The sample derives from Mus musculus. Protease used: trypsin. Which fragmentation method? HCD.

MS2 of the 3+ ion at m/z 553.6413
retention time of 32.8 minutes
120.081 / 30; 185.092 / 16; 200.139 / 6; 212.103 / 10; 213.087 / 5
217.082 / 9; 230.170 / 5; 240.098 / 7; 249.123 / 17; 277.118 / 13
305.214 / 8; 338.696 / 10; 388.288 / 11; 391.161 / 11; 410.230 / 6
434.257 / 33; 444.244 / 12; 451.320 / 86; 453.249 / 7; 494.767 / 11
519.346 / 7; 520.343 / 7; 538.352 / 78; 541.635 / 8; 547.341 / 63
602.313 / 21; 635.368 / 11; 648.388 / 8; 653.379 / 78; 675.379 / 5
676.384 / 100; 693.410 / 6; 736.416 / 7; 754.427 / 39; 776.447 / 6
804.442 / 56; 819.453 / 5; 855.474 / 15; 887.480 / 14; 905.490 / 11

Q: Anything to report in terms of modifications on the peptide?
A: Yes, the peptide bears a TMTpro tag on the N-terminus and a TMTpro tag on K9.

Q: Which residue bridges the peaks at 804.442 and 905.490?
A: With a residue mass of 101.048, threonine (T) matches the gap of 101.048.

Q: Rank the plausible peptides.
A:
#1 (+304.21)-ELEQTTDSK(+304.21), secure

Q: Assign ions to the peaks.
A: y1 +K(+304.21) = 451.320; y2 +S = 538.352; y3 +D = 653.379; y4 +T = 754.427; y5 +T = 855.474; b1 +(+304.21)-E = 434.257; b2 +L = 547.341; b3 +E = 676.384; b4 +Q = 804.442; b5 +T = 905.490; y2-H2O = 520.343; y3-H2O = 635.368; y4-H2O = 736.416; b5-H2O = 887.480; a2 = 519.346; a3 = 648.388; a4 = 776.447; internal TD = 217.082; whole tag = 305.214

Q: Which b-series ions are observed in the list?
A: b1, b2, b3, b4 and b5.